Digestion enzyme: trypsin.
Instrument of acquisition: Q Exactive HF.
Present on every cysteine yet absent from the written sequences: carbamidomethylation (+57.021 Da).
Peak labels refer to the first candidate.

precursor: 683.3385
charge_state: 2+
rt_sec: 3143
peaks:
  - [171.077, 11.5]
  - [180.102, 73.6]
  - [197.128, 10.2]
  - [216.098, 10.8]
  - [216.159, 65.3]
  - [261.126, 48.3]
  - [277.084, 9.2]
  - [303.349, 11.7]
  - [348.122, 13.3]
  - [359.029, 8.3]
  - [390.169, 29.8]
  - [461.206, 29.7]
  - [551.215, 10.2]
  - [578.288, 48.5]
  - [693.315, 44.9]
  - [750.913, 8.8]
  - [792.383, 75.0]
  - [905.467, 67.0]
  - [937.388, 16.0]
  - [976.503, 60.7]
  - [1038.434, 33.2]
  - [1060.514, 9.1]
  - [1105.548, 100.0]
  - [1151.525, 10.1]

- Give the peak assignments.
  1105.55 -> y10 | 792.38 -> y7 | 905.47 -> y8 | 976.50 -> y9 | 578.29 -> y5 | 261.13 -> b2 | 693.32 -> y6 | 390.17 -> b3 | 461.21 -> b4 | 348.12 -> int(M(ox)EA) | 197.13 -> b2-CH4SO | 277.08 -> int(M(ox)E)

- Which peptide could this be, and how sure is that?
  LM(ox)EAIVDSNTTR (confident, 99%)
Likely also present: NTLTGDTLCDEK [z=2] - 216.10 -> b2 | 551.22 -> y4 | 937.39 -> y8 | 1038.43 -> y9 | 1151.53 -> y10